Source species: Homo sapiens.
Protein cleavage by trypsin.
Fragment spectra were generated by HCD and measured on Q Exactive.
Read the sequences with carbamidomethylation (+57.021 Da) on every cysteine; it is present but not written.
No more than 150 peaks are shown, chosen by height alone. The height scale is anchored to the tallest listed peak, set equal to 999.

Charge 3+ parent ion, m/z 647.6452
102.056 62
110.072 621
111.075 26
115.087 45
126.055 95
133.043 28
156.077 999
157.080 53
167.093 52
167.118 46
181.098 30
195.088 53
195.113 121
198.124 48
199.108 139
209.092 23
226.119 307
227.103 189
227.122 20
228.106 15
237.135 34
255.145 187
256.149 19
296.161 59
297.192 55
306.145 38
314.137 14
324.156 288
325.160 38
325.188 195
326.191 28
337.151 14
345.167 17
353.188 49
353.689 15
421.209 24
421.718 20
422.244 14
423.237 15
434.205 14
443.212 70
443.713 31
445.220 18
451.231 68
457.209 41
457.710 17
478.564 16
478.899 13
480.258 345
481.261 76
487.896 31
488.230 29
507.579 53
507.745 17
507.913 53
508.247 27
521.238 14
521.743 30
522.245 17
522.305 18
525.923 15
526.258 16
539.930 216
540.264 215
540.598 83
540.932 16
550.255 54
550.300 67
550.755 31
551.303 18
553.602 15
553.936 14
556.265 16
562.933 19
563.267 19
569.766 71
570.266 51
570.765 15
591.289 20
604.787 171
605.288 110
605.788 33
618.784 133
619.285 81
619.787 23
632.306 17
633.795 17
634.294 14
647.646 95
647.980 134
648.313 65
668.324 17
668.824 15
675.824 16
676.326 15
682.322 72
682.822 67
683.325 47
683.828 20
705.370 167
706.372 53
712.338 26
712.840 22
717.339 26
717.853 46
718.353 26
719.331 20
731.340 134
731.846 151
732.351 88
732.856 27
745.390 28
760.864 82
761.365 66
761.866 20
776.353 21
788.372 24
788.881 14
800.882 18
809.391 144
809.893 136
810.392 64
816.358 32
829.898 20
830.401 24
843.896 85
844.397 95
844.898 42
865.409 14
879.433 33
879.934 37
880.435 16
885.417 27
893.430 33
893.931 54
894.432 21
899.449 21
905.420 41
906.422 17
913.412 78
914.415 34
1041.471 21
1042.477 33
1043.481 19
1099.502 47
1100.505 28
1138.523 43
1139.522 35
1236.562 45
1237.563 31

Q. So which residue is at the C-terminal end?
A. H, histidine.

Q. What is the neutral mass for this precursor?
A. The calculation (m/z − 1.00728) × 3 returns 1939.914 Da.

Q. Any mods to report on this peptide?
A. No modifications to list.

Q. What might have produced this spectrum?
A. PPEPPGGLCHGHPQPQVH - 99%

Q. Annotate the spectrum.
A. 102.06 imm E, 110.07 imm H, 111.08 imm H isotope, 133.04 imm C(cam), 156.08 y1, 157.08 y1 isotope, 167.09 int(HG-CO), 167.12 a2, 195.09 int(HG), 195.11 b2, 198.12 int(PQ-CO), 199.11 int(PE-CO), 209.09 int(PE-H2O), 226.12 int(PQ), 227.10 int(PE), 227.12 int(PQ) isotope, 228.11 int(PE) isotope, 237.14 y2-H2O, 255.15 y2, 256.15 y2 isotope, 296.16 a3, 306.15 b3-H2O, 324.16 b3, 325.16 b3 isotope, 325.19 int(PQV), 326.19 int(PQV) isotope, 353.19 y6++, 353.69 y6++ isotope, 421.21 b4, 421.72 y7++, 451.23 int(PQPQ), 480.26 y4, 481.26 y4 isotope, 521.74 b10++, 522.25 b10++ isotope, 539.93 y15+++, 540.26 y15+++ isotope, 540.60 y15+++ 2nd isotope, 540.93 y15+++ 3rd isotope, 550.26 b11++, 550.30 int(PQPQV), 550.76 b11++ isotope, 551.30 int(PQPQV) isotope, 591.29 y5-NH3, 618.78 b12++, 619.29 b12++ isotope, 619.79 b12++ 2nd isotope, 632.31 b7, 647.65 precursor+++, 647.98 precursor+++ isotope, 648.31 precursor+++ 2nd isotope, 705.37 y6, 706.37 y6 isotope, 712.34 y13++, 712.84 y13++ isotope, 731.34 b14++, 731.85 b14++ isotope, 732.35 b14++ 2nd isotope, 732.86 b14++ 3rd isotope, 745.39 b8, 760.86 y14++, 761.37 y14++ isotope, 761.87 y14++ 2nd isotope, 800.88 y15-NH3++, 809.39 y15++, 809.89 y15++ isotope, 810.39 y15++ 2nd isotope, 843.90 b16++, 844.40 b16++ isotope, 844.90 b16++ 2nd isotope, 893.43 b17++, 893.93 b17++ isotope, 894.43 b17++ 2nd isotope, 899.45 y8, 905.42 b9, 906.42 b9 isotope, 1042.48 b10, 1043.48 b10 isotope, 1099.50 b11, 1100.51 b11 isotope, 1236.56 b12, 1237.56 b12 isotope